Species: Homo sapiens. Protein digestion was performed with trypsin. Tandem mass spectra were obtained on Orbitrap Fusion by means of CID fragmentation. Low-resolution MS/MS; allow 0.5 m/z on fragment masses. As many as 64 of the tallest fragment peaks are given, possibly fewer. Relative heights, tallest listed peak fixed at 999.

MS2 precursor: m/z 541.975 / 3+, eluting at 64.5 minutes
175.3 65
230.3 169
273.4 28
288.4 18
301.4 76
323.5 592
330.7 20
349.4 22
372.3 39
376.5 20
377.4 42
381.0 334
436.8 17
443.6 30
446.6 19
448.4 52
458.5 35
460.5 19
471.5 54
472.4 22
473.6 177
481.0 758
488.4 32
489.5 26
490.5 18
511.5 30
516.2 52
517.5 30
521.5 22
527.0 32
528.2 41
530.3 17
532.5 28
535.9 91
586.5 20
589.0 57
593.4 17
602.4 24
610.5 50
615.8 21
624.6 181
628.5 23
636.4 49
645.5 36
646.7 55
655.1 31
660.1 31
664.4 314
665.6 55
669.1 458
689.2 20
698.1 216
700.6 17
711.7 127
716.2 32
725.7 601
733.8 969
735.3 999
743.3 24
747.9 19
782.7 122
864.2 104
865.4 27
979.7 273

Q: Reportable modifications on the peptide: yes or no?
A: Yes, the peptide carries a TMT 6/10/11-plex tag on the N-terminus and a TMT 6/10/11-plex tag on K8.

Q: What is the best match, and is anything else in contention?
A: (tmt)-FASEAEDK(tmt)IR
Match confidence: 0.99
Other candidates: none in contention

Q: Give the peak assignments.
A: 175.3 = y1; 645.5 = y3; 323.5 = y3++; 381.0 = y4++; 481.0 = y6++; 589.0 = y8++; 624.6 = y9++; 377.4 = b1; 448.4 = b2; 664.4 = b4; 735.3 = b5; 864.2 = b6; 979.7 = b7; 669.1 = b8++; 725.7 = b9++; 865.4 = b6 M+1